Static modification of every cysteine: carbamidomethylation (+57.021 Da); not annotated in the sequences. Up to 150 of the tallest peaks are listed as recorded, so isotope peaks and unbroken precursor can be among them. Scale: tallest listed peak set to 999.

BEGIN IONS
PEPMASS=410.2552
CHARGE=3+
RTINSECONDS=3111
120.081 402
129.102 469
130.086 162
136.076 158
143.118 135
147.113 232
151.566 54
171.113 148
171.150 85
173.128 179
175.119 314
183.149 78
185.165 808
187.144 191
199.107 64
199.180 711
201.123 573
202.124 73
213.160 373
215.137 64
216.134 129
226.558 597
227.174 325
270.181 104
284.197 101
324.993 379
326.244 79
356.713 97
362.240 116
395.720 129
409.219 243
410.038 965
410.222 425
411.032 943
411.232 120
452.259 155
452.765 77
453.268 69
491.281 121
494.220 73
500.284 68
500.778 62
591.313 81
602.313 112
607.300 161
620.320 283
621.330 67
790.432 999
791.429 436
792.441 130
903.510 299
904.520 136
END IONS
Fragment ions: 147.11 y1 +K; 362.24 y3 +SK; 491.28 y4 +E; 620.32 y5 +E; 790.43 y7 +GI; 395.72 y7 2+; 903.51 y8 +I; 452.26 y8 2+; 227.17 b2 +LL; 326.24 b3 +V; 129.10 y1-H2O; 130.09 y1-NH3; 602.31 y5-H2O; 199.18 a2; 270.18 int. VIG; 284.20 int. IGI; 452.77 y8 2+ 13C; 453.27 y8 2+ 13C2; 791.43 y7 13C; 904.52 y8 13C
Possible identities:
#1 LLVIGIEESKK, near certain
Calculated mass: 1227.7438 Da; Mass error: -0.1 ppm; Matched intensity: 38%; Bond coverage: 7 of 10; Protein's organism: Fervidobacterium changbaicum; Precursor neutral mass: 1227.744 Da; Specificity: one end was not made by the enzyme

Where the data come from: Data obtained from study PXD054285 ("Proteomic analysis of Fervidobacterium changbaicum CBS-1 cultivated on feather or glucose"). In terms of species, the sample is from Fervidobacterium changbaicum. Sample details: strain: CBS-1; genome: CP026721. Proteolysis was carried out with trypsin. Data acquired on Orbitrap Exploris 480.